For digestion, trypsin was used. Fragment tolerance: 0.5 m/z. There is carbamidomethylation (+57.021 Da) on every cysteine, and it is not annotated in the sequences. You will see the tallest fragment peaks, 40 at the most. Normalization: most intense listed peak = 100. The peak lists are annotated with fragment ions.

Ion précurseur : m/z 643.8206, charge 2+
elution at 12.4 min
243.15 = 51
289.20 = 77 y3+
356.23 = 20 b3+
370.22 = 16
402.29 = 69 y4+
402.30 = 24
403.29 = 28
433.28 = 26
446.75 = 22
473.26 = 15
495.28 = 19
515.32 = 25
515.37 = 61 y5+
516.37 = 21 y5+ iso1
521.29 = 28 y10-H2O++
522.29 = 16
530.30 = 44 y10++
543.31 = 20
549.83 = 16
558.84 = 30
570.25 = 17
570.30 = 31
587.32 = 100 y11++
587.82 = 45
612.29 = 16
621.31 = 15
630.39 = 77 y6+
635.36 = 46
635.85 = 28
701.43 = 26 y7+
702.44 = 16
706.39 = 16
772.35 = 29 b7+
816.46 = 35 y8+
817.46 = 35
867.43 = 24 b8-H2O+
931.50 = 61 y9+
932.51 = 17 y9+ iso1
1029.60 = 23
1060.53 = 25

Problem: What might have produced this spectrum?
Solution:
#1 INQDDADIIGGR, very strong, 99%

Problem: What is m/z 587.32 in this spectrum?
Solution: Peak m/z 587.32 -> y11++: the last 11 residues (NQDDADIIGGR), charge 2+.

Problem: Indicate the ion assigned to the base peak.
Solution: That peak, m/z 587.32, is y11++: the last 11 residues (NQDDADIIGGR), charge 2+.

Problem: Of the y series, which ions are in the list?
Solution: y3, y4, y5, y6, y7, y8, y9, y10 and y11.

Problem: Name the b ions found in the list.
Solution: b3 and b7.